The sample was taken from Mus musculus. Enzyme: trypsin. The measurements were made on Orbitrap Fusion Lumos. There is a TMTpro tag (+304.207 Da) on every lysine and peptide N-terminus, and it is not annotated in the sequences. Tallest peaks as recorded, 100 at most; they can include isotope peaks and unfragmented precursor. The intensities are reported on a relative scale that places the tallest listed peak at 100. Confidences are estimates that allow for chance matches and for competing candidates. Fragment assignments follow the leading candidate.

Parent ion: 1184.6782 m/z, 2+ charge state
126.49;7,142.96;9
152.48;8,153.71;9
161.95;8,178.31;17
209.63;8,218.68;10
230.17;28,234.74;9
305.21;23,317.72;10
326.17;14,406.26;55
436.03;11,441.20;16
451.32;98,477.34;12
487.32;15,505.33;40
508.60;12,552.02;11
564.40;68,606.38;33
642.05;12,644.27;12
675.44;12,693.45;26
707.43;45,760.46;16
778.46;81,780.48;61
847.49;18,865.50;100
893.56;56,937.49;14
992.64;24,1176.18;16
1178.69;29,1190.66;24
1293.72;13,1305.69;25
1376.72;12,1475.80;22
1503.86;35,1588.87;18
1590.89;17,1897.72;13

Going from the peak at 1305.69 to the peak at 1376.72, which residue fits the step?
Difference 71.03, in line with alanine (A) (residue mass 71.04).

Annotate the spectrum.
451.32  y1 +K
564.40  y2 +L
693.45  y3 +E
780.48  y4 +S
893.56  y5 +L
992.64  y6 +V
1178.69  y8 +DA
1293.72  y9 +D
1503.86  y11 +PL
1590.89  y12 +S
406.26  b1 +T
505.33  b2 +V
606.38  b3 +T
707.43  b4 +T
778.46  b5 +A
865.50  b6 +S
1190.66  b9 +PLD
1305.69  b10 +D
1376.72  b11 +A
1475.80  b12 +V
1588.87  b13 +L
675.44  y3-H2O
487.32  b2-H2O
760.46  b5-H2O
847.49  b6-H2O
477.34  a2
1176.18  prec-NH3²⁺
326.17  PLD internal
441.20  PLDD internal
305.21  cleaved tag

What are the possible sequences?
- TVTTASPLDDAVLSELK: 99%

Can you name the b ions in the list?
b1, b2, b3, b4, b5, b6, b9, b10, b11, b12 and b13.